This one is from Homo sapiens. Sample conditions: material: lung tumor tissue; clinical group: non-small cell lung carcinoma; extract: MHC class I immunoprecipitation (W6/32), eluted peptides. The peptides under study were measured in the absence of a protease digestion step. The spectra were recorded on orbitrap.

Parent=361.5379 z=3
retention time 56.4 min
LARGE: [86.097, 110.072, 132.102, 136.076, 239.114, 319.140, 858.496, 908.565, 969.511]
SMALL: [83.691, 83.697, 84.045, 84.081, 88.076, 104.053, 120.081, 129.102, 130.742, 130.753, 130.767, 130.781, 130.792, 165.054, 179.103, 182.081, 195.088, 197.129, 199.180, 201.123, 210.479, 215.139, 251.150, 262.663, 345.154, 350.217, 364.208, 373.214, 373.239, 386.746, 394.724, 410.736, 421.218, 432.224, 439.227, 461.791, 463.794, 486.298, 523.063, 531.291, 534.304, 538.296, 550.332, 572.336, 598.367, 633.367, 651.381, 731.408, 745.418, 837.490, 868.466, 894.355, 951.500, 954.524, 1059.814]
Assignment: LTHSLVLHY
How sure: 0.99
Not ruled out: n/a
PTMs: none
Molecular formula: C51H79N13O13
Calculated mass: 1081.5920 Da
Matched intensity: 55%
Backbone bonds with an ion: 8 of 8
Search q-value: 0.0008
Observed mass: 1081.592 Da
Annotation: 182.081 (y1); 319.140 (y2); 432.224 (y3); 531.291 (y4); 731.408 (y6); 868.466 (y7); 969.511 (y8); 215.139 (b2); 439.227 (b4); 651.381 (b6); 951.500 (y8-H2O); 197.129 (b2-H2O); 421.218 (b4-H2O); 534.304 (b5-H2O); 633.367 (b6-H2O); 201.123 (int. SL); 239.114 (int. TH); 251.150 (int. LH); 350.217 (int. VLH); 86.097 (L/I immonium); 110.072 (H immonium); 136.076 (Y immonium)